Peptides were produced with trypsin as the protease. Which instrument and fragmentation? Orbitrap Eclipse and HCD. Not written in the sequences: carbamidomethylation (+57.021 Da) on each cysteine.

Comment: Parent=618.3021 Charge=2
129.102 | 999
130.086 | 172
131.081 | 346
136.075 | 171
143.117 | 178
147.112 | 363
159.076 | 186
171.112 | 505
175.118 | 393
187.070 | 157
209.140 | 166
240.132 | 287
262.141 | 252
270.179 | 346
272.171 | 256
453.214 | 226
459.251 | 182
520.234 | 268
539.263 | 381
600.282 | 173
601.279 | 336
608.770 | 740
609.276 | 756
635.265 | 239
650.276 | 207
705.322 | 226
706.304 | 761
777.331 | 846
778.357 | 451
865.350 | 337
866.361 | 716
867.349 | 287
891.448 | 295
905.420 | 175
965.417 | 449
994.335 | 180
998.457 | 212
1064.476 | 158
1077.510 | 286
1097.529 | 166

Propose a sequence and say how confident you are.
SAGELKEMQDK
Probability: 0.90

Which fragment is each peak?
129.102 = y1-H2O, 778.357 = y6, 539.263 = y9²⁺, 147.112 = y1, 131.081 = a2, 891.448 = y7, 1077.510 = y9, 262.141 = y2, 650.276 = y5, 159.076 = b2, 130.086 = y1-NH3

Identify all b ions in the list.
b2.